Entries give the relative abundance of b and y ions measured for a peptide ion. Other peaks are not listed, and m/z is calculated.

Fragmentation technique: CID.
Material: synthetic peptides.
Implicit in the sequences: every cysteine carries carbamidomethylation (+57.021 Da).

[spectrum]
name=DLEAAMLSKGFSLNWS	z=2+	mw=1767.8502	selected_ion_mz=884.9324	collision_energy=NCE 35
|ProductMz|rel. int.|assignment|
|-----|-----|-----|
|292.129|7|y2|
|358.161|2|b3|
|406.172|24|y3|
|429.198|2|b4|
|480.247|1|b9 2+|
|500.235|7|b5|
|508.758|1|b10 2+|
|513.256|1|y9 2+|
|519.256|9|y4|
|582.292|1|b11 2+|
|606.288|37|y5|
|625.808|2|b12 2+|
|631.276|13|b6|
|635.318|1|y11 2+|
|682.350|6|b13 2+|
|706.356|3|y13 2+|
|739.371|7|b14 2+|
|744.360|27|b7|
|753.357|11|y6|
|810.378|32|y7|
|827.419|2|y15 2+|
|831.392|29|b8|
|938.473|16|y8|
|959.487|14|b9|
|1016.508|6|b10|
|1025.505|26|y9|
|1138.589|11|y10|
|1163.577|100|b11|
|1250.609|19|b12|
|1269.630|6|y11|
|1340.667|2|y12|
|1363.693|61|b13|
|1411.704|2|y13|
|1477.736|26|b14|
|1540.746|1|y14|

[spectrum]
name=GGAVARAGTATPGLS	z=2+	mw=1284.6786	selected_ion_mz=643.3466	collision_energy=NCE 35
|ProductMz|rel. int.|assignment|
|-----|-----|-----|
|186.087|1|b3|
|219.134|2|y2|
|276.155|1|y3|
|285.156|1|b4|
|292.169|1|b7 2+|
|356.193|2|b5|
|371.204|1|b9 2+|
|373.208|67|y4|
|457.246|1|b11 2+|
|465.754|1|y10 2+|
|474.256|36|y5|
|501.272|1|y11 2+|
|505.773|2|b12 2+|
|512.294|6|b6|
|534.283|6|b13 2+|
|545.293|2|y6|
|550.807|1|y12 2+|
|583.331|4|b7|
|586.325|1|y13 2+|
|590.825|68|b14 2+|
|614.836|1|y14 2+|
|640.353|1|b8|
|703.362|2|y8|
|741.400|5|b9|
|774.399|3|y9|
|812.437|40|b10|
|913.485|100|b11|
|930.500|2|y10|
|1001.537|3|y11|
|1010.538|1|b12|
|1067.559|2|b13|
|1100.606|1|y12|
|1171.643|1|y13|
|1180.643|1|b14|

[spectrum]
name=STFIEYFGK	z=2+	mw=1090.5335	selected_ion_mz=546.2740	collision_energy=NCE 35
|ProductMz|rel. int.|assignment|
|-----|-----|-----|
|189.087|17|b2|
|204.134|5|y2|
|336.155|15|b3|
|351.203|9|y3|
|449.239|17|b4|
|452.234|61|y7 2+|
|502.758|2|y8 2+|
|514.266|24|y4|
|578.282|11|b5|
|643.309|61|y5|
|741.345|5|b6|
|756.393|60|y6|
|888.414|6|b7|
|903.461|100|y7|
|945.435|2|b8|
|1004.509|1|y8|

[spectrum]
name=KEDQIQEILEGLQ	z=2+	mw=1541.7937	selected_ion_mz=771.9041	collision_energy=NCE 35
|ProductMz|rel. int.|assignment|
|-----|-----|-----|
|258.145|1|b2|
|260.160|1|y2|
|317.182|3|y3|
|373.172|2|b3|
|436.211|1|b7 2+|
|446.225|4|y4|
|492.753|1|b8 2+|
|501.230|2|b4|
|549.295|2|b9 2+|
|559.309|9|y5|
|613.817|7|b10 2+|
|614.314|19|b5|
|642.328|43|b11 2+|
|672.393|5|y6|
|698.870|100|b12 2+|
|742.373|11|b6|
|801.435|3|y7|
|871.416|10|b7|
|929.494|6|y8|
|984.500|28|b8|
|1042.578|4|y9|
|1097.584|22|b9|
|1170.636|2|y10|
|1226.626|19|b10|
|1283.648|9|b11|
|1285.663|1|y11|
|1396.732|7|b12|
|1414.706|1|y12|

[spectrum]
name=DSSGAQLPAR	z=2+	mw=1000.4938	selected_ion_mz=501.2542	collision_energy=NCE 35
|ProductMz|rel. int.|assignment|
|-----|-----|-----|
|175.119|5|y1|
|203.066|5|b2|
|246.156|2|y2|
|290.098|3|b3|
|292.679|4|y5 2+|
|328.198|1|y6 2+|
|343.209|100|y3|
|347.120|4|b4|
|356.709|2|y7 2+|
|400.225|58|y8 2+|
|418.157|29|b5|
|443.741|4|y9 2+|
|456.293|51|y4|
|546.215|23|b6|
|584.352|62|y5|
|655.389|15|y6|
|659.299|56|b7|
|712.410|36|y7|
|756.352|1|b8|
|799.442|18|y8|
|827.389|3|b9|

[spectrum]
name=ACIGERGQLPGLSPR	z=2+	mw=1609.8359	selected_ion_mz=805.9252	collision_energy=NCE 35
|ProductMz|rel. int.|assignment|
|-----|-----|-----|
|232.075|2|b2|
|272.172|12|y2|
|345.159|8|b3|
|359.204|17|y3|
|370.227|3|y7 2+|
|402.181|3|b4|
|434.256|2|y8 2+|
|436.706|3|b8 2+|
|472.288|6|y4|
|493.248|7|b9 2+|
|529.309|10|y5|
|531.223|7|b5|
|540.817|63|y10 2+|
|541.774|3|b10 2+|
|570.285|4|b11 2+|
|605.339|5|y11 2+|
|626.362|100|y6|
|626.827|100|b12 2+|
|670.343|12|b13 2+|
|687.324|28|b6|
|690.391|24|y13 2+|
|718.869|6|b14 2+|
|739.446|29|y7|
|744.346|17|b7|
|770.407|14|y14 2+|
|867.505|10|y8|
|872.404|19|b8|
|924.526|74|y9|
|985.488|71|b9|
|1080.627|1|y10|
|1082.541|2|b10|
|1139.563|11|b11|
|1209.670|1|y11|
|1252.647|25|b12|
|1266.691|2|y12|
|1339.679|36|b13|
|1379.775|1|y13|
|1436.731|7|b14|